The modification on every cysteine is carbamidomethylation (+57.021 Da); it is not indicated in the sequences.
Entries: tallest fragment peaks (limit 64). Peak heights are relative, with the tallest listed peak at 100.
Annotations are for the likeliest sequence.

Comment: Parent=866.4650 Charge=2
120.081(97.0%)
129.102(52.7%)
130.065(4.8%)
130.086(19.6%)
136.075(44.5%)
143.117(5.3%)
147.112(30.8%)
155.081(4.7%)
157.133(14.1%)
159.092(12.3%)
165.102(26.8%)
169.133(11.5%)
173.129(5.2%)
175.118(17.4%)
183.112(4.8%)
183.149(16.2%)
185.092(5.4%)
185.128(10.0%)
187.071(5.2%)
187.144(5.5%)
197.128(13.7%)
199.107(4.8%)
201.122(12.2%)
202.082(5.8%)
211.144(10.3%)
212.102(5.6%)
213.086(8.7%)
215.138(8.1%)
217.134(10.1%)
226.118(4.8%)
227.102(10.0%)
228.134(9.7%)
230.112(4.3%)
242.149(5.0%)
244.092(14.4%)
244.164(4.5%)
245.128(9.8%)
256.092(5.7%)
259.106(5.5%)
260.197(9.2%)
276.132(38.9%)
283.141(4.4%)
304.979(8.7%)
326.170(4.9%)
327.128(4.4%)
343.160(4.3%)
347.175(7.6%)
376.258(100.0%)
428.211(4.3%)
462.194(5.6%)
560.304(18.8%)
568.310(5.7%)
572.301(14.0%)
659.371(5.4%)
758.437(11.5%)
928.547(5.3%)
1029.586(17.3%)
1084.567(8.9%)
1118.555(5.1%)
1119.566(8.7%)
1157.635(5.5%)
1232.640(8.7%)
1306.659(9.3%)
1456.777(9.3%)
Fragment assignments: immonium F (120.08) | y1-H2O (129.10) | b2 (276.13) | y1 (147.11) | y1-NH3 (130.09) | y5 (560.30) | y10 (1029.59) | y7 (758.44) | y14 (1456.78) | y2 (260.20) | b3 (347.18) | b4 (462.19) | b2-NH3 (259.11) | y11 (1157.64) | y6 (659.37) | y9 (928.55) | internal NDI (343.16) | internal QADL (428.21)
Proposed peptides:
#1 FQADLQTAVVVANDIK, 0.99
Matched intensity: 40%
Taxon: Mus musculus
Neutral mass: 1730.915 Da
Order not shown by the fragments: F1-Q2, A8-V9, A12-D14

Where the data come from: Sample species: Mus musculus. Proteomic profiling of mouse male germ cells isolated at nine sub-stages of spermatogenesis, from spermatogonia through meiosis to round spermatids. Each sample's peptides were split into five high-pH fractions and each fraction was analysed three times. Digestion was done with trypsin. Which instrument and fragmentation? Q Exactive HF and HCD.